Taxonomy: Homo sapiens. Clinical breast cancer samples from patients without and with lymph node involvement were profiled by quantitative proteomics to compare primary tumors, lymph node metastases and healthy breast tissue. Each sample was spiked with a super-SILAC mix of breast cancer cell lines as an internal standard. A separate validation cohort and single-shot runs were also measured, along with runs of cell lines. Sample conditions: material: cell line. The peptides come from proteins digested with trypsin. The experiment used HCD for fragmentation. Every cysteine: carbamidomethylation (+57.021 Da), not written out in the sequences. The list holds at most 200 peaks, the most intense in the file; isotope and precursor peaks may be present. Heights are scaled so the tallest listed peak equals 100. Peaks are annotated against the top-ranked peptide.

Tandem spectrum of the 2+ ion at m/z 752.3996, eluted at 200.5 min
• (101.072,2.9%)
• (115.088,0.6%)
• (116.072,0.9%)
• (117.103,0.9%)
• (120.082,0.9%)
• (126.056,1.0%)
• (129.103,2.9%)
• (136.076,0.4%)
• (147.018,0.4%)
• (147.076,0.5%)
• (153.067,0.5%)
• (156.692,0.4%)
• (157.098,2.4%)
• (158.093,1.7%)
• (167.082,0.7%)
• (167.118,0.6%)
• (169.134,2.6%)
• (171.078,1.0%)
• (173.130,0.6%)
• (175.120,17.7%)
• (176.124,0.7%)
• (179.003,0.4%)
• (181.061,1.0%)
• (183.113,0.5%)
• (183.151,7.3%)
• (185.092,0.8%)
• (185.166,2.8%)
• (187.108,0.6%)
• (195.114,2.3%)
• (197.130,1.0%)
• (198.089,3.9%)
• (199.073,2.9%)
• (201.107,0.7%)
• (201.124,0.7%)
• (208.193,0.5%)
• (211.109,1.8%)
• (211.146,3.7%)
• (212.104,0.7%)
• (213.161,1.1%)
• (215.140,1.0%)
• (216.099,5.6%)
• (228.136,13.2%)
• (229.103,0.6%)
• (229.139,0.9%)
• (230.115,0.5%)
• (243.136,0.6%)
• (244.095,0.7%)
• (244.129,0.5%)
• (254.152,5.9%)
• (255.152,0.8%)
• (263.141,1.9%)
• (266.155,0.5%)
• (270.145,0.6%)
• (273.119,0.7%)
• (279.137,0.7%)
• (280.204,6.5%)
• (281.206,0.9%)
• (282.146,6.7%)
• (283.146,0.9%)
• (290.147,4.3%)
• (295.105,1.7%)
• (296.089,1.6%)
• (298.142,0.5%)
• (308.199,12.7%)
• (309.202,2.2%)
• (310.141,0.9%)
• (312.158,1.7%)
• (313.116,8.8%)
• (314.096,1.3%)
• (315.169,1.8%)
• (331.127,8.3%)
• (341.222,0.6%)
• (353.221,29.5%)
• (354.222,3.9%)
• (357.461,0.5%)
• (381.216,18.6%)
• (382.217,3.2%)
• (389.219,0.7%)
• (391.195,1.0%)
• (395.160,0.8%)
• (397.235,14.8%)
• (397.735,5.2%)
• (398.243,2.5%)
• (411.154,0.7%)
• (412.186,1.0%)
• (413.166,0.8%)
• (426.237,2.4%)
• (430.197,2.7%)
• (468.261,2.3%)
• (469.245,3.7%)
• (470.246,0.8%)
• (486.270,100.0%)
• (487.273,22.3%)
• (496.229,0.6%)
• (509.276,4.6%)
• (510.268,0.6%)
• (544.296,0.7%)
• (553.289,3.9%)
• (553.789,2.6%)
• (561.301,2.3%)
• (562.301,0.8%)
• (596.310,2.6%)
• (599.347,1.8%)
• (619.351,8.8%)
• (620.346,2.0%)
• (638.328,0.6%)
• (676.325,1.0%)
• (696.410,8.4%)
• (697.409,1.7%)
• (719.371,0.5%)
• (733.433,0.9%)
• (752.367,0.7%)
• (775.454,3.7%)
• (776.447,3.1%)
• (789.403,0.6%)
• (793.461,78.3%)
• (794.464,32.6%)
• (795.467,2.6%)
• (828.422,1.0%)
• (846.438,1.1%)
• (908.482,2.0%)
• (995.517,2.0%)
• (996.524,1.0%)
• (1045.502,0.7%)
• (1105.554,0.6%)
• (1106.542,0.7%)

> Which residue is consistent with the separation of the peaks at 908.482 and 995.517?
Gap of 87.035 observed, consistent with residue mass 87.032 for serine (S).

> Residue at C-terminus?
R, arginine.

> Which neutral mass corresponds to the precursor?
1502.785 Da = 2 × (m/z − 1.00728).

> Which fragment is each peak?
175.120 y1 +R, 290.147 y2 +D, 389.219 y3 +V, 486.270 y4 +P, 696.410 y6 +PI, 793.461 y7 +P, 397.235 y7++, 908.482 y8 +D, 995.517 y9 +S, 282.146 b3 +[-17.0265]-QGI, 381.216 b4 +V, 509.276 b5 +Q, 596.310 b6 +S, 158.093 y1-NH3, 273.119 y2-NH3, 468.261 y4-H2O, 469.245 y4-NH3, 775.454 y7-H2O, 1106.542 y10-NH3, 553.289 y10-H2O++, 254.152 a3, 353.221 a4, 167.118 int. PP-CO, 169.134 int. PV-CO, 183.151 int. PI-CO, 185.166 int. IV-CO, 195.114 int. PP, 197.130 int. PV, 198.089 int. QS-H2O, 211.146 int. PI, 213.161 int. IV, 216.099 int. QS, 228.136 int. VQ, 308.199 int. PPI, 310.141 int. DPP, 312.158 int. PVD, 313.116 int. QSD-H2O, 315.169 int. VQS, 331.127 int. QSD, 341.222 int. IVQ, 398.243 int. GIVQ, 430.197 int. VQSD, 619.351 int. PPIPVD, 101.072 imm(Q), 176.124 y1 isotope, 229.139 int. VQ isotope, 283.146 b3 isotope, 309.202 int. PPI isotope, 354.222 a4 isotope, 382.217 b4 isotope, 397.735 y7++ isotope, 470.246 y4-NH3 isotope, 487.273 y4 isotope, 553.789 y10-H2O++ isotope, 697.409 y6 isotope, 794.464 y7 isotope, 795.467 y7 2nd isotope, 996.524 y9 isotope

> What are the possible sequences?
[-17.0265]-QGIVQSDPPIPVDR [0.99]